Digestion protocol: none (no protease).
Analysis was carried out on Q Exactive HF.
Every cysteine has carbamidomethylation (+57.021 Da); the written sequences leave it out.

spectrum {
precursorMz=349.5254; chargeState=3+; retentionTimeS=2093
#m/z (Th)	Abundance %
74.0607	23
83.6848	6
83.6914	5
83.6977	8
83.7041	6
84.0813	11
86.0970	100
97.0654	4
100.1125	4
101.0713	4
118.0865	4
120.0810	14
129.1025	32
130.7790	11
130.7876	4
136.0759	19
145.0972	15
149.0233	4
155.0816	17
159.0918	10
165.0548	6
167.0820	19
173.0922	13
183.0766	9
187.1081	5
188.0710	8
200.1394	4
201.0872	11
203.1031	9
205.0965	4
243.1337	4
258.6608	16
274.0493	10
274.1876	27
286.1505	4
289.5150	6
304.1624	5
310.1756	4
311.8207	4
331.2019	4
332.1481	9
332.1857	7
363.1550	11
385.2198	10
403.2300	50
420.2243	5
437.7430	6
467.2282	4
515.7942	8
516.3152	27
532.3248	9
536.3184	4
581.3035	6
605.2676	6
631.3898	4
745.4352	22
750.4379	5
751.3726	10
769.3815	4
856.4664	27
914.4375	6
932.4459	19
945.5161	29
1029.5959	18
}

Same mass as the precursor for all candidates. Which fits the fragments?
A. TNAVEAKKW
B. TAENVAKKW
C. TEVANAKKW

(B)
Series b and y, matched ions: 3 for A, 7 for B and 3 for C.

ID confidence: 99%
Fragment annotation:
  205.10 y1
  532.32 y4
  631.39 y5
  745.44 y6
  437.74 y7^2
  945.52 y8
  173.09 b2
  856.47 y7-H2O
  155.08 b2-H2O
  74.06 a1
  145.10 a2
  84.08 K-NH3 immonium
  159.09 W immonium